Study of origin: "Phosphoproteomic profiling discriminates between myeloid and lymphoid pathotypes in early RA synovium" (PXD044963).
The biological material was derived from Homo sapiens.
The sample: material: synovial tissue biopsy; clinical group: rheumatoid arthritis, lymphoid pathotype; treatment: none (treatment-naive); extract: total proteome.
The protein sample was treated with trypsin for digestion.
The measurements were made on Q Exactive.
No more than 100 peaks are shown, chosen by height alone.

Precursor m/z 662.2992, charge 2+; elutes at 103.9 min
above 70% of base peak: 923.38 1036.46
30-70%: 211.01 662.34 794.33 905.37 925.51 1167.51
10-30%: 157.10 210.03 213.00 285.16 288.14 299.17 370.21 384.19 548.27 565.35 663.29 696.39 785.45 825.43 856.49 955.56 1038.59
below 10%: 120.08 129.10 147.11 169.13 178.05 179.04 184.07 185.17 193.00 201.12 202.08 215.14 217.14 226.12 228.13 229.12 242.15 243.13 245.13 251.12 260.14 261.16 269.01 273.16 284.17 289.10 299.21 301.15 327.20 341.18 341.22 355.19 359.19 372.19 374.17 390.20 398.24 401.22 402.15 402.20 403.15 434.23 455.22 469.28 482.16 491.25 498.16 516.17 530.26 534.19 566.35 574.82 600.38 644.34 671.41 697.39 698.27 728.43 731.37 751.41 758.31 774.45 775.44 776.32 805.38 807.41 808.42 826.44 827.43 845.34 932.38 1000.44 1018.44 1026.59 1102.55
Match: (+43.01)-LMIEMDGTENK
Estimated probability: 85%
Alternatives: none
PTMs: carbamylation on the N-terminus | Chemical formula: C53H90N14O21S2 | Calculated monoisotopic mass: 1322.5846 Da | Precursor mass error: -0.6 ppm | Intensity explained: 42% | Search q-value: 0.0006 | Protein match: Alpha-enolase (ENO1, P06733) | Species: Homo sapiens | Measured neutral mass: 1322.584 Da | Order not fixed by the main ion series: M5-D6
Peak labels: 129.10 [a1] | 147.11 [y1] | 157.10 [b1] | 215.14 [int(IE-28)] | 217.14 [int(MI-28)] | 243.13 [int(IE)] | 245.13 [int(MI)] | 260.14 [a2] | 261.16 [y2] | 288.14 [b2] | 372.19 [y3-18] | 374.17 [int(MIE)] | 390.20 [y3] | 401.22 [b3] | 491.25 [y4] | 548.27 [y5] | 794.33 [y7] | 905.37 [y8-18] | 923.38 [y8] | 1018.44 [y9-18] | 1036.46 [y9] | 1167.51 [y10]